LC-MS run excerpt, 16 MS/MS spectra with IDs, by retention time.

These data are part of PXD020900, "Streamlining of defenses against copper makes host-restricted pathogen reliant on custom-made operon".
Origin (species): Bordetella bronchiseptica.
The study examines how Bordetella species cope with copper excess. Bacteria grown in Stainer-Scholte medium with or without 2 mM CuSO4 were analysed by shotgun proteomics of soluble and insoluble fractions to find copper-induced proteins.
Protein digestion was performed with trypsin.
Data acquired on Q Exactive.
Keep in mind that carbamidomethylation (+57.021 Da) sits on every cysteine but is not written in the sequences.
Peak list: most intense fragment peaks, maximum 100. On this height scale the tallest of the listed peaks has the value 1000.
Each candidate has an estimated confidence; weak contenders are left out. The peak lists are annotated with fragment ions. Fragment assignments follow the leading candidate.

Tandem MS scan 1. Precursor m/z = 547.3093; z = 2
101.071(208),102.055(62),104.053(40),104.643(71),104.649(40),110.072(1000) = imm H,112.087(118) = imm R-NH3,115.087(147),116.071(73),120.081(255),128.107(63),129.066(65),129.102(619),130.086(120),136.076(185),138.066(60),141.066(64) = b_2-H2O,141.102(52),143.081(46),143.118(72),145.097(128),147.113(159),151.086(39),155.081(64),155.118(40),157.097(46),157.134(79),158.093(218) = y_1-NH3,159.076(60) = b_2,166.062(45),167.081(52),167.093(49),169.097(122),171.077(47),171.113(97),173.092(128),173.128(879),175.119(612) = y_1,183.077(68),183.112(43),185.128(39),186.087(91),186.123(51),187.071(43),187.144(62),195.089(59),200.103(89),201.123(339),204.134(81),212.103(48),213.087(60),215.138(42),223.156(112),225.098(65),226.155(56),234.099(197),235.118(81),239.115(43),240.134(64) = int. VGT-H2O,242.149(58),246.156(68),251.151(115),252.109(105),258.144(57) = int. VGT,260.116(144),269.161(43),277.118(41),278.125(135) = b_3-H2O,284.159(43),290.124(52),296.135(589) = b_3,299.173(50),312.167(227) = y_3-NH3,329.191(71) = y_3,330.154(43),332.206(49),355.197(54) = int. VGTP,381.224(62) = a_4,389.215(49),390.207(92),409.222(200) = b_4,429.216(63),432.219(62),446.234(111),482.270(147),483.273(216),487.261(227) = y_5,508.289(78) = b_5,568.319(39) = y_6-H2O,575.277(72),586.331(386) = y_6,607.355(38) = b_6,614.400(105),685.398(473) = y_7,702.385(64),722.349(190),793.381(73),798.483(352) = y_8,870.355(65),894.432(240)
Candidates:
1. GTHLVVGTPGR [99%]
Formula: C47H80N16O14 | Precursor error: +0.1 ppm | Protein match: DEAD/DEAH box helicase (L490_4188, A0ABR4RHV8)
Probably co-isolated: TVTAFEGGQGK (2+, m/z 547.78): y_1 147.113, b_2 201.123, y_2 204.134, y_4 389.215, y_5 446.234, y_6 575.277, y_7 722.349, y_8 793.381, y_9 894.432

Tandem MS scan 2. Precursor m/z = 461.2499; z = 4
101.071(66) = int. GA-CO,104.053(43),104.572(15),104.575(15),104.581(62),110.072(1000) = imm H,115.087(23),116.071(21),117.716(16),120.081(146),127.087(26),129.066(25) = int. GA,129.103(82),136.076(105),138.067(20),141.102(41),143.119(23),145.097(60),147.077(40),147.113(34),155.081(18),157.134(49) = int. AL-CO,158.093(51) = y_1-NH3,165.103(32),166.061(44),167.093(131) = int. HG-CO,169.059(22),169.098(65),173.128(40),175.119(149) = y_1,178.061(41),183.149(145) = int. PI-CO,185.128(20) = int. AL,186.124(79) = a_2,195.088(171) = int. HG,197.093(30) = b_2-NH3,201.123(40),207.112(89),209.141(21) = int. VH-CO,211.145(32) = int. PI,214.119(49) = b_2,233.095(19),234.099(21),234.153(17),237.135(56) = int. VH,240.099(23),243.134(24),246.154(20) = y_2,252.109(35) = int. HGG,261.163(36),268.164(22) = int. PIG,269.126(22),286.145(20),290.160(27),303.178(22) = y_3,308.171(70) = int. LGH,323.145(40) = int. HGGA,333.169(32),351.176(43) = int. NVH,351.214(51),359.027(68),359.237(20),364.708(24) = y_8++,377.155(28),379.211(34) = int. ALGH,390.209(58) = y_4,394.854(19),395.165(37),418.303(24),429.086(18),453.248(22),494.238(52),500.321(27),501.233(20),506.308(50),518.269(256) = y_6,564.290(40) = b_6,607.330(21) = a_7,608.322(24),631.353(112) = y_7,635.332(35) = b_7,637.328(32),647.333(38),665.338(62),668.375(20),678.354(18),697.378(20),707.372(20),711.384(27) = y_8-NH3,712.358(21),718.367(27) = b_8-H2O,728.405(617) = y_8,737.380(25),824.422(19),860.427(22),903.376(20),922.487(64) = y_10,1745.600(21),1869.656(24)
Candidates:
1. VNVHGGATALGHPIGASGAR [99%]
Formula: C78H128N28O24 | Precursor error: +2.6 ppm | Protein match: Acetyl-CoA C-acyltransferase (L490_4778, A0ABR4RIR6)

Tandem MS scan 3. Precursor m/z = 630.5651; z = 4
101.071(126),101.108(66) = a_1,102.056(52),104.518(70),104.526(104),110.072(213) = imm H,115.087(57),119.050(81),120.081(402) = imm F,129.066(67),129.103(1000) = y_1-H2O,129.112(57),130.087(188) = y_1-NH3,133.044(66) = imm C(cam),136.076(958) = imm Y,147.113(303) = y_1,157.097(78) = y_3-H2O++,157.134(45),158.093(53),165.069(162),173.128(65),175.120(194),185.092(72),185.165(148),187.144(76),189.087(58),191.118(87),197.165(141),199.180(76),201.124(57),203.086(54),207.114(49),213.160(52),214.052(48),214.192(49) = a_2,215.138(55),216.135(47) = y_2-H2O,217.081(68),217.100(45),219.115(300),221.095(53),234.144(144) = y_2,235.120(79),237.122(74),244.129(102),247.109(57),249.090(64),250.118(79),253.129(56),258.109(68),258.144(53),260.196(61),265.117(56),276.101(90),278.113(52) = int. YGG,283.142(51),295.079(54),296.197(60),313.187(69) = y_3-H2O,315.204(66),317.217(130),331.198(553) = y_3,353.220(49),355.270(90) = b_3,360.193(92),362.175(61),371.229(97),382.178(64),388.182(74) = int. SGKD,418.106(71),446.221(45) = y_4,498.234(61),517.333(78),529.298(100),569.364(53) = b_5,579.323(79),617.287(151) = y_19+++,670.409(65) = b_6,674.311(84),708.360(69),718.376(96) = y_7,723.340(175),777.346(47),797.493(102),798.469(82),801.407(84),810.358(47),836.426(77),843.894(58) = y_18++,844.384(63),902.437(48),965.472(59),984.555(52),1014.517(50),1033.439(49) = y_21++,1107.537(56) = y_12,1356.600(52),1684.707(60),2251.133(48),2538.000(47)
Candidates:
1. KIIVDTYGGACPHGGGAFSGKDPSK [90%]
Formula: C110H171N31O35S | Precursor error: +1.5 ppm | Protein match: S-adenosylmethionine synthase (metK, Q7WQX8)

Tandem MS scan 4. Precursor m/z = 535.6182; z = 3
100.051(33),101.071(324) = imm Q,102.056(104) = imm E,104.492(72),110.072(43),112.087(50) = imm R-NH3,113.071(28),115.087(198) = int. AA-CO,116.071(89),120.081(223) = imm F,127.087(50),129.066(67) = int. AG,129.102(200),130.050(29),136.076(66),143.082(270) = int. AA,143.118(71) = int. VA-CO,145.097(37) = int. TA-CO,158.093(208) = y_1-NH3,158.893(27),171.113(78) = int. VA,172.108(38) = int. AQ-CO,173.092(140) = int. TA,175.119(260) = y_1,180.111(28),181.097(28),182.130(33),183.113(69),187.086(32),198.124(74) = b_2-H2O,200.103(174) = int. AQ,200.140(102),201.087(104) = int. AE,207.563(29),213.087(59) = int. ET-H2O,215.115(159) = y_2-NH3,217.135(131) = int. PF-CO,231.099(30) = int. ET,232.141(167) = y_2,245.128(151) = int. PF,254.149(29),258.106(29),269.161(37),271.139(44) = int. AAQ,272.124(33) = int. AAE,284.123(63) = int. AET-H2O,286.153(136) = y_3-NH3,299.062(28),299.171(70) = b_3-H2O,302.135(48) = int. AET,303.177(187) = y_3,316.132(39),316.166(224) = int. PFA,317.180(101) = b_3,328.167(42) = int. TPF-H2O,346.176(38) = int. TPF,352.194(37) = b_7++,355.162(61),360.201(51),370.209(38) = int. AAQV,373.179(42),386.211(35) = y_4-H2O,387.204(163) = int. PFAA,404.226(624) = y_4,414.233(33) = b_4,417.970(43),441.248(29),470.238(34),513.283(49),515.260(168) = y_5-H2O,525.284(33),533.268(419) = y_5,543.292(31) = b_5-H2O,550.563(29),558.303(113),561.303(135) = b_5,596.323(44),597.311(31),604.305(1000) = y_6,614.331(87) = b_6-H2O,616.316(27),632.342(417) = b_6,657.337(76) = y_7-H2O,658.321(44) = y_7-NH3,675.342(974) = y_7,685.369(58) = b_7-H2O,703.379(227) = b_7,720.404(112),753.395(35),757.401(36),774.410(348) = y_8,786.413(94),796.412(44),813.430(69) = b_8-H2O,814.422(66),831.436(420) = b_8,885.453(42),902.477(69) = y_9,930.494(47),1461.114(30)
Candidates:
1. KSTPFAAQVAAETAGR [99%]
Formula: C69H113N21O23 | Precursor error: +0.6 ppm | Protein match: Small ribosomal subunit protein uS11 (rpsK, Q7WR99)

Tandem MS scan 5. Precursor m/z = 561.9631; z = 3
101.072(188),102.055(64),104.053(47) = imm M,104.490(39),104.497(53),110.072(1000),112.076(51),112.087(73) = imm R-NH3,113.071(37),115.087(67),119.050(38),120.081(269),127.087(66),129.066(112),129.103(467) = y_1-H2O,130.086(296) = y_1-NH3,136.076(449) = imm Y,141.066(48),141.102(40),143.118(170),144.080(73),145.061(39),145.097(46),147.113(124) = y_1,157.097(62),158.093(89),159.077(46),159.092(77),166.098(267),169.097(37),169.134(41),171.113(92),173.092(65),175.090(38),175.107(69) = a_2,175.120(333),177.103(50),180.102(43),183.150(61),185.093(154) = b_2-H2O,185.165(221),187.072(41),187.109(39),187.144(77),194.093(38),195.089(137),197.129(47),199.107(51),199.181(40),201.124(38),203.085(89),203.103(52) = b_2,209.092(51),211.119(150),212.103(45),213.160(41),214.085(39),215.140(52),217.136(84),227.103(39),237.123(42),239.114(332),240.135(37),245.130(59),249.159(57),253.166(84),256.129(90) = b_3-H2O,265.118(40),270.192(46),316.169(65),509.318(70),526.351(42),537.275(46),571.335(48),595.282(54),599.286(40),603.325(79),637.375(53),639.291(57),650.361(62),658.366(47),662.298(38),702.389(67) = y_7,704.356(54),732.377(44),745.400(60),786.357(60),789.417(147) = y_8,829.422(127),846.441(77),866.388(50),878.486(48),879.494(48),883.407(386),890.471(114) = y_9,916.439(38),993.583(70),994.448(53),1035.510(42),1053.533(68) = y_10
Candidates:
1. TTAMILYTSGSTGRPK [90%]
Formula: C72H122N20O24S | Precursor error: +0.8 ppm | Protein match: AMP-binding enzyme (L490_0926, A0ABR4RGJ8)

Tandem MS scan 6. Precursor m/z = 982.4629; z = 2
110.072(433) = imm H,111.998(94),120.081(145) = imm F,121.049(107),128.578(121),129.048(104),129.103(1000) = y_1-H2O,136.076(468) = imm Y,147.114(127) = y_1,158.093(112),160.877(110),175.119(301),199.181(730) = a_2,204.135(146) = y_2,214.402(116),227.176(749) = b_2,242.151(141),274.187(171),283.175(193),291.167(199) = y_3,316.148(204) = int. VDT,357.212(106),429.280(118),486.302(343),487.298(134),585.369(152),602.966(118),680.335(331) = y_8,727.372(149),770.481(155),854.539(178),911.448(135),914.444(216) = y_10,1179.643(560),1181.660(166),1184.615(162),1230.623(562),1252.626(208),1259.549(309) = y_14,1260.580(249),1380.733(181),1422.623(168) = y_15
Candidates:
1. IIVDTYGGACPHGGGAFSGK [90%]
Formula: C86H130N24O27S | Precursor error: -7.4 ppm | Protein match: S-adenosylmethionine synthase (metK, Q7WQX8)

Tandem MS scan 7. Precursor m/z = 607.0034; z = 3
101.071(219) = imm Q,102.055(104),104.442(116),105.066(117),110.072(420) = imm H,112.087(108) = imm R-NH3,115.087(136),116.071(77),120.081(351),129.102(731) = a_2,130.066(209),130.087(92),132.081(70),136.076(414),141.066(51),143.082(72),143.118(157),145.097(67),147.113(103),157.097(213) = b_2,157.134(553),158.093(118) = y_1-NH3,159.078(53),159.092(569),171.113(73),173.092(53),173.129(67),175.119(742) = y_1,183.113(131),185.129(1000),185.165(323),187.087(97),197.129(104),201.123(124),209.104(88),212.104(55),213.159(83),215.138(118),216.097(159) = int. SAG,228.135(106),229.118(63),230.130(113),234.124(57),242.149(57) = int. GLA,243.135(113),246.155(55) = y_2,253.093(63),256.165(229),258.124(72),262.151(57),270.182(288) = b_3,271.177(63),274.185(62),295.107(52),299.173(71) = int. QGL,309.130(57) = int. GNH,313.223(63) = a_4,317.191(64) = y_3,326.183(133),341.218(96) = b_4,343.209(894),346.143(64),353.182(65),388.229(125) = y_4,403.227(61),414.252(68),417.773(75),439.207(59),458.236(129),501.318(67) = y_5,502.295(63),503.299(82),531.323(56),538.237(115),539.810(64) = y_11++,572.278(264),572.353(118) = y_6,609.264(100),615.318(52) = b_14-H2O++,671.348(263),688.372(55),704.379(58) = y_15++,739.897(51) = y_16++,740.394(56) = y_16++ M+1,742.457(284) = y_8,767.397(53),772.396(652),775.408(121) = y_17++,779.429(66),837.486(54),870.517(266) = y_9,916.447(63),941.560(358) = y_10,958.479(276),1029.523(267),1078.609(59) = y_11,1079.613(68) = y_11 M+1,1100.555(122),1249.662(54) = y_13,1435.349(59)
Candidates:
1. GVIAASAGNHAQGLALAAAR [99%]
Formula: C77H131N27O24 | Precursor error: +1.3 ppm | Protein match: L-threonine dehydratase (ilvA_2, A0ABR4RAI0)
Probably co-isolated: IAAWTVNDPAR (2+, m/z 607.32): b_2 185.129, b_3 256.165, y_3 343.209, y_4 458.236, y_5 572.278, y_6 671.348, y_7 772.396, y_8 958.479, y_10 1100.555

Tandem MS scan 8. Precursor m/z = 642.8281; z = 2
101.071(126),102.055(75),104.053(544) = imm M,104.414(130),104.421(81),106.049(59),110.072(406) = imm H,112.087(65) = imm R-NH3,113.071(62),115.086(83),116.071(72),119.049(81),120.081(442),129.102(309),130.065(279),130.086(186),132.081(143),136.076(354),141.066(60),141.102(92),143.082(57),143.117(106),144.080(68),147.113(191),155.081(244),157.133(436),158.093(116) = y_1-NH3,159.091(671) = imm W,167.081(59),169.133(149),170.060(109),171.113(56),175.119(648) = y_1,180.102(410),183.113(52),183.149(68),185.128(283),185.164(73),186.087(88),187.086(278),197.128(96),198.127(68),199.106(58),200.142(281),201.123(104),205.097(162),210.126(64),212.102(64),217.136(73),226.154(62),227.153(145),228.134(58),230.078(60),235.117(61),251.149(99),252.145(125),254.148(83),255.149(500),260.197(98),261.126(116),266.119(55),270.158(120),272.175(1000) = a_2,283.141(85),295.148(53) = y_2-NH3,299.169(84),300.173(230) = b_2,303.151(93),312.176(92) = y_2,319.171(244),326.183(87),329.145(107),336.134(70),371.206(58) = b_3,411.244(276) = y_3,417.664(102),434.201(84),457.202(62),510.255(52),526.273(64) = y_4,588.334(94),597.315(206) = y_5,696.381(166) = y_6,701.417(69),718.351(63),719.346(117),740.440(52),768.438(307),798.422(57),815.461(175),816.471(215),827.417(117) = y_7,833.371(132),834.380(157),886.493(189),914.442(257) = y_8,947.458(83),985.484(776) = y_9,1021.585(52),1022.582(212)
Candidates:
1. WIASMVADVHR [99%]
Formula: C57H89N17O15S | Precursor error: -2.2 ppm | Protein match: Fructose-1,6-bisphosphatase class 1 (fbp, Q7WL20)

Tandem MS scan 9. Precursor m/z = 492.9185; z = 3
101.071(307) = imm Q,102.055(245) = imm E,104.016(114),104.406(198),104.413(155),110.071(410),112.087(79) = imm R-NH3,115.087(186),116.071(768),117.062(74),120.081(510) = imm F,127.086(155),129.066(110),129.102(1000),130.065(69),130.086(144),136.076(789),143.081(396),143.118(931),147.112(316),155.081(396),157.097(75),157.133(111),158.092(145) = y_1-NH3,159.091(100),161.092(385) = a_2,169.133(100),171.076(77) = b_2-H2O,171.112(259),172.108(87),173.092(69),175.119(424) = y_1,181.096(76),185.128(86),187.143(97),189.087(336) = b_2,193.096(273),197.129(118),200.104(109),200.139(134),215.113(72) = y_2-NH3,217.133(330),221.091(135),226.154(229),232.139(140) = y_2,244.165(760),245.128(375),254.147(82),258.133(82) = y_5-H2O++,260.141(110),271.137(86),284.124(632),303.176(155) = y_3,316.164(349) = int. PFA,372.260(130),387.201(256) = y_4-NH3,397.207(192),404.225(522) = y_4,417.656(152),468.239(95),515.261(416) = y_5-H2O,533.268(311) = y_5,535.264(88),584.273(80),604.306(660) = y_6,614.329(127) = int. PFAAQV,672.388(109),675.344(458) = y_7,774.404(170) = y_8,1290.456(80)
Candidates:
1. STPFAAQVAAETAGR [99%]
Formula: C63H101N19O22 | Precursor error: -2.2 ppm | Protein match: Small ribosomal subunit protein uS11 (rpsK, Q7WR99)

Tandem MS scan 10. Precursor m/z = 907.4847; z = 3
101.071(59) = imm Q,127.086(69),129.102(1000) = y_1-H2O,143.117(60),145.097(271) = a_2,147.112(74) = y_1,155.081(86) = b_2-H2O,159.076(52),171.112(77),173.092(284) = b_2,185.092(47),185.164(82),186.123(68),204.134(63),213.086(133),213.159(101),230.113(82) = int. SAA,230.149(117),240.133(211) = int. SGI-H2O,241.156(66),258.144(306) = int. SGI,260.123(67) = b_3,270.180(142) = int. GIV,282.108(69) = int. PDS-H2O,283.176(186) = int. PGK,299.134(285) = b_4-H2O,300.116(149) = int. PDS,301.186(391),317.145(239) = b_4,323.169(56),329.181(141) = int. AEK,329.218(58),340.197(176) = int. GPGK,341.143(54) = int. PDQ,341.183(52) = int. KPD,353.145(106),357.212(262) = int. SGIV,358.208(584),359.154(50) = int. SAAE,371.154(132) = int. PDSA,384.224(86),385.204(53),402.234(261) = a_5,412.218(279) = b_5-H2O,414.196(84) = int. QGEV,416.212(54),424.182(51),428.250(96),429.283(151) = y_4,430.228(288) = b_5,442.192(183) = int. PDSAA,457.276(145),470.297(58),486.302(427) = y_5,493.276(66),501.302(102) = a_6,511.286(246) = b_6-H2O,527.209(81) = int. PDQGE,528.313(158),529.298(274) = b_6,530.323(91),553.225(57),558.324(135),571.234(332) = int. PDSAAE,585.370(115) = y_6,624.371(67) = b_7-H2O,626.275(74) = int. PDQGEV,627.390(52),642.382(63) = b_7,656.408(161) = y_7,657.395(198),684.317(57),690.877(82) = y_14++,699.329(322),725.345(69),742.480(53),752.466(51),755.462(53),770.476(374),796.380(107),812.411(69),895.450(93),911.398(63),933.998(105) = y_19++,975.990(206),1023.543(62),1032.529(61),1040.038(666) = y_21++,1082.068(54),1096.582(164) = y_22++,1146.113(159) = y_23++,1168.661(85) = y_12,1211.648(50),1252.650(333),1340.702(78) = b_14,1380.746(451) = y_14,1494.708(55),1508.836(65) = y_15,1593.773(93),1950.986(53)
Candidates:
1. TASGIVIPDSAAEKPDQGEVVAVGPGKK [90%]
Formula: C118H198N32O41 | Precursor error: -2.6 ppm

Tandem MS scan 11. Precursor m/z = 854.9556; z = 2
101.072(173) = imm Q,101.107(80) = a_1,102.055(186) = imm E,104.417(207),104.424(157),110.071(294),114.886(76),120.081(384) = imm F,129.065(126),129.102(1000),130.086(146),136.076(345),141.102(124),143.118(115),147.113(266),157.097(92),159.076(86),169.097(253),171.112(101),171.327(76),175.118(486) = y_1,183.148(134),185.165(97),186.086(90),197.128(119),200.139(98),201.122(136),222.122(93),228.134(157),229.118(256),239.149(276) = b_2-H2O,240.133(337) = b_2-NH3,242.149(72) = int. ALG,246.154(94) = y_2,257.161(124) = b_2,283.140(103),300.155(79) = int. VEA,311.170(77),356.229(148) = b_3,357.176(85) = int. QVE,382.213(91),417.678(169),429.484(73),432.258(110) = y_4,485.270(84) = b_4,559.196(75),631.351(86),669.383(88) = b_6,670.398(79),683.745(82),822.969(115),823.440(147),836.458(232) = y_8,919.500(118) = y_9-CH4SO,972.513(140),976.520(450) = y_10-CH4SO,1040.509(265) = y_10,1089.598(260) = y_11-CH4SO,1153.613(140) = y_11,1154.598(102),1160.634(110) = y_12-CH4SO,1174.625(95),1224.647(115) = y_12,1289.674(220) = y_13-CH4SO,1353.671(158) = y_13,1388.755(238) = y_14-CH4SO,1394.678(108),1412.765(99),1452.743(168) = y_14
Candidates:
1. KQVEALGM[Oxidation]GSFLSVAR [99%]
Formula: C74H125N21O23S | Precursor error: -0.7 ppm | Protein match: Probable cytosol aminopeptidase (pepA, Q7WD42)

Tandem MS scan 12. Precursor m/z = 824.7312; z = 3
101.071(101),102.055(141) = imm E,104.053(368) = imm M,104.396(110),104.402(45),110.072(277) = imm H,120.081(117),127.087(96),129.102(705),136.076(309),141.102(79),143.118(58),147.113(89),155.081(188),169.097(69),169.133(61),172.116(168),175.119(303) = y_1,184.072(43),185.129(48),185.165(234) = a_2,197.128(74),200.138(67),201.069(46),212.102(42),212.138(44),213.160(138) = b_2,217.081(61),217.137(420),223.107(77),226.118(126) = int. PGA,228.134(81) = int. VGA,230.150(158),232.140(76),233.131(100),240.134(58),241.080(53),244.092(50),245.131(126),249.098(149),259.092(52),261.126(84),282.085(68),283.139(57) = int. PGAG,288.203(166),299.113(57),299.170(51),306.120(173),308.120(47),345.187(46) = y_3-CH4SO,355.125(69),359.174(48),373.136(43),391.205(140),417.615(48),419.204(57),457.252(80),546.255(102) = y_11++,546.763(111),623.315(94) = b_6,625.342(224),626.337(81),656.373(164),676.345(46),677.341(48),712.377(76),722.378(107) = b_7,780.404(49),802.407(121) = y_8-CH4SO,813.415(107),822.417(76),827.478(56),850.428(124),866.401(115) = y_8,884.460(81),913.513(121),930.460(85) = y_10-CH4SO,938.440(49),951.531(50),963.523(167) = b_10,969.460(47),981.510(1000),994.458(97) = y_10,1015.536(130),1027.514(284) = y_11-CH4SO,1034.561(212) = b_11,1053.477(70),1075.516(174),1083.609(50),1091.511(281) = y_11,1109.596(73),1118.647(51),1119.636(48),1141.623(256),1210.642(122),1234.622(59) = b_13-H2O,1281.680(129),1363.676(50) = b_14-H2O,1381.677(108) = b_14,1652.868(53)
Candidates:
1. LVSGEHVGALAMSEPGAGSDVVSM[Oxidation]R [90%]
Formula: C102H170N30O37S2 | Precursor error: -2.7 ppm | Protein match: Isovaleryl-CoA dehydrogenase, mitochondrial (L490_4776, A0ABR4RFR6)

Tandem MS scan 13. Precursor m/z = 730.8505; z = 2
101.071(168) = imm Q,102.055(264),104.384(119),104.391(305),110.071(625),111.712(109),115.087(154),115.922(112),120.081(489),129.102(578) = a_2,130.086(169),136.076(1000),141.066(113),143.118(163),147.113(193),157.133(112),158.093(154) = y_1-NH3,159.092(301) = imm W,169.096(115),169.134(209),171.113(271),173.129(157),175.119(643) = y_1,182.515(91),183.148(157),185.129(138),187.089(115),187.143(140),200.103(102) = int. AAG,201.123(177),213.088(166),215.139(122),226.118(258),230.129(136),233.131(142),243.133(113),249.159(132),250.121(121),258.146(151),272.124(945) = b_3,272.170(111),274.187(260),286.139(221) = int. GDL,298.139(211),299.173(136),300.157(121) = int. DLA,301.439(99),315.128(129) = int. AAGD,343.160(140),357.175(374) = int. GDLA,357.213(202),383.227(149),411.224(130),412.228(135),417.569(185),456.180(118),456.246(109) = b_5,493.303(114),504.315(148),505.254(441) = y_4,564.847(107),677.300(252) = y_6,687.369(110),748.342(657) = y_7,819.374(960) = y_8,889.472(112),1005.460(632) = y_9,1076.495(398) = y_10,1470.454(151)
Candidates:
1. VGDLAWAAGDMQAR [99%]
Formula: C62H97N19O20S | Precursor error: -0.9 ppm | Protein match: Pyruvate dehydrogenase E1 component (aceE, A0ABR4RFW5)

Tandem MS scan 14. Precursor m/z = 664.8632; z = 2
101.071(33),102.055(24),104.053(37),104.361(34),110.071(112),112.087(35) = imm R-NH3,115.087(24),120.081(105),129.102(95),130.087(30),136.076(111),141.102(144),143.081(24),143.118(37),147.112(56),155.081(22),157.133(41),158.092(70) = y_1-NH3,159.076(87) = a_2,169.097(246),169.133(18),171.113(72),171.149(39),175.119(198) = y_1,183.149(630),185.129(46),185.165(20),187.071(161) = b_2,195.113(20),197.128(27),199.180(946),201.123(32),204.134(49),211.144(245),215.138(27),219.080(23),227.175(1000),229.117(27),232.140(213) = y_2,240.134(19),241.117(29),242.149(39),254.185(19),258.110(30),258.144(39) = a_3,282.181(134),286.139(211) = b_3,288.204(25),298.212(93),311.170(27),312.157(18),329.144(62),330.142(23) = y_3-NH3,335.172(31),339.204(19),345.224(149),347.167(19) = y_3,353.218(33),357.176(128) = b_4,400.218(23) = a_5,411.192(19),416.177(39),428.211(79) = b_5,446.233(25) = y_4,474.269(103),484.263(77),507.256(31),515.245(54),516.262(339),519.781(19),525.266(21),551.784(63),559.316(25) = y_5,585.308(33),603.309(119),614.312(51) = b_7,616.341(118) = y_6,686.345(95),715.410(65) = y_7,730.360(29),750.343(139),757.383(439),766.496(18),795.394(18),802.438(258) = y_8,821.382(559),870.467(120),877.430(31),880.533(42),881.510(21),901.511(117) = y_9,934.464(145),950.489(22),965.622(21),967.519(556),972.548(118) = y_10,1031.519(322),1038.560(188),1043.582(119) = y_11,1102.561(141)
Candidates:
1. DAVAAVSVGLVDGR [99%]
Formula: C56H97N17O20 | Precursor error: +1.7 ppm | Protein match: Ribonuclease PH (rph, Q7WI90)
Probably co-isolated: LLAPIAM[Oxidation]EEGLR (2+, m/z 664.87): b_2 227.175, y_2 288.204, b_3 298.212, y_3 345.224, y_4 474.269, y_5 603.309, y_6 750.343, y_7 821.382, y_8 934.464, y_9 1031.519, y_10 1102.561

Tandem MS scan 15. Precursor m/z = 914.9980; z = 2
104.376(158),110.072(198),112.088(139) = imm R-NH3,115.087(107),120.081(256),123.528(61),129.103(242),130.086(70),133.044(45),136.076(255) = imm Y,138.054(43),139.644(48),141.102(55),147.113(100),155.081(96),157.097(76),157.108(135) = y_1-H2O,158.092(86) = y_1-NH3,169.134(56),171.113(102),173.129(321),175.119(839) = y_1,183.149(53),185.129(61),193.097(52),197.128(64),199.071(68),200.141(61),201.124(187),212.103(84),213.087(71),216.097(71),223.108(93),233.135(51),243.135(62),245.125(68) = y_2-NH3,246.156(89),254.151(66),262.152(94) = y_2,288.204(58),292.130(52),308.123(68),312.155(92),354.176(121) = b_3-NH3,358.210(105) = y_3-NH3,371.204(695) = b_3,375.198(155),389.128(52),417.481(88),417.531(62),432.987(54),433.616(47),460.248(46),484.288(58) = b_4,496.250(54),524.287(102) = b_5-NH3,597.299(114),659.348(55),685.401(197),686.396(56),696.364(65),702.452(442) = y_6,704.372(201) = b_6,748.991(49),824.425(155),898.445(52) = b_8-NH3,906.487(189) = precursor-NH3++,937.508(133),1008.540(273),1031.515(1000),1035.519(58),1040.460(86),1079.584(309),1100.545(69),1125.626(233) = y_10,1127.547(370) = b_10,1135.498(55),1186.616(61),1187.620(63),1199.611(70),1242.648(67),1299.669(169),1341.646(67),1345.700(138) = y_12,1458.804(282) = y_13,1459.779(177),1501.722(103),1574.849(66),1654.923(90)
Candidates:
1. RVDIGYPNPDTLIISR [90%]
Formula: C81H133N23O25 | Precursor error: -1.6 ppm | Protein match: NMT1/THI5-like protein (L490_0930, A0ABR4RGM3)
Probably co-isolated: SLESDGYAAIQVTYGTR (2+, m/z 915.95): b_2 201.124, y_4 496.250, y_5 597.299, y_6 696.364, y_7 824.425, y_8 937.508, y_10 1079.584, y_11 1242.648, y_12 1299.669, y_14 1501.722

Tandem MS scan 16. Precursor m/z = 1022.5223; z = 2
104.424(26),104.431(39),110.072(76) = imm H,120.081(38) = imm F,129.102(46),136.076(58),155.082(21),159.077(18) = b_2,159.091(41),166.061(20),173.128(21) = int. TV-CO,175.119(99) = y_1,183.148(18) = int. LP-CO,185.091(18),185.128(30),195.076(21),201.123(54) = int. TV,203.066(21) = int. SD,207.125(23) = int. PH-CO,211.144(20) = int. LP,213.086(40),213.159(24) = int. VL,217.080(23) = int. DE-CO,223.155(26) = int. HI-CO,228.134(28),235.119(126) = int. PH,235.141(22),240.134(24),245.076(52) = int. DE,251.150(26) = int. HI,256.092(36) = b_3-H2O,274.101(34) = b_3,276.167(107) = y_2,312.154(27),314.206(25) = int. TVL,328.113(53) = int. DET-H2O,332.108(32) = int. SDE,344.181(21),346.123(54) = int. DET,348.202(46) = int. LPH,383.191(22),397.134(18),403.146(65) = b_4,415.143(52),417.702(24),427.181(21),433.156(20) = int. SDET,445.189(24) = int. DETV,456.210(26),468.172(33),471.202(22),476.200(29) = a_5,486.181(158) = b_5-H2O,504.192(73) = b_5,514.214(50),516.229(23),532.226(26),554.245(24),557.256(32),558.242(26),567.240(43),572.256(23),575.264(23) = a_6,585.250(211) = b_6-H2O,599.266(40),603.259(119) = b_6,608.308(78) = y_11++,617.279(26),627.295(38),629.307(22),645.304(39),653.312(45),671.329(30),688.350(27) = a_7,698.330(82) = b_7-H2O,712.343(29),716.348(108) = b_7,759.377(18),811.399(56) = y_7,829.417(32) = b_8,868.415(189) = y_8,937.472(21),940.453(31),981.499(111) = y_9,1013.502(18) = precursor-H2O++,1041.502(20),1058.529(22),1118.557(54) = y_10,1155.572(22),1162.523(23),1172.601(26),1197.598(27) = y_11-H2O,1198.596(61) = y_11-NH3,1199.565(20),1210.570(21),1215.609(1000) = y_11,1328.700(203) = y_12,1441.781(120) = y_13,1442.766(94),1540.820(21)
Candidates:
1. ASDETVLLPHIGSATFETR [99%]
Formula: C89H142N24O31 | Precursor error: +1.4 ppm | Protein match: D-isomer specific 2-hydroxyacid dehydrogenase (BB1992, A0A0H3LL21)